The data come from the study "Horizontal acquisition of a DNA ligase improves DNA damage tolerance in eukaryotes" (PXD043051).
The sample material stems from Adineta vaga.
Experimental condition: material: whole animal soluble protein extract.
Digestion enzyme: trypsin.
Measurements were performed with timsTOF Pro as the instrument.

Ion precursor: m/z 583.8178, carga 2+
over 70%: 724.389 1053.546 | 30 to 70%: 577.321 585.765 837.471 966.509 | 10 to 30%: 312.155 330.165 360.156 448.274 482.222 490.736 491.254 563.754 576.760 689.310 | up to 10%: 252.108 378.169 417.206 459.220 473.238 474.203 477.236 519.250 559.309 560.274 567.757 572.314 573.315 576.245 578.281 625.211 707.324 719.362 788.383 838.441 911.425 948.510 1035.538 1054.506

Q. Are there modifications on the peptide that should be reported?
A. No modification to report.

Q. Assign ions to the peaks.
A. y4 = 448.27; y5 +E = 577.32; y6 +F = 724.39; y7 +L = 837.47; y8 +E = 966.51; y9 +S = 1053.55; b3 +ISE = 330.17; b6 +LFE = 719.36; y5-H2O = 559.31; y8-H2O = 948.51; y9-H2O = 1035.54; b3-H2O = 312.16; b5-H2O = 572.31; internal SELF = 477.24

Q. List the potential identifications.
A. ISELFETVTK
Confidence: 99%

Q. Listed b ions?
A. b3 and b6.

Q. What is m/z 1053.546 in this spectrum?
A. mz=1053.546; ion=y9; description=the last 9 residues (SELFETVTK), charge 1+

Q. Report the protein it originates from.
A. E1 ubiquitin-activating enzyme (IZO911_LOCUS38527, A0A815JJC3, Adineta steineri), residues 1181 to 1190; number of other genes with the same peptide: 4.

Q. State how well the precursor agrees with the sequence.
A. Error in ppm: -1.7 (calculated m/z 583.8188).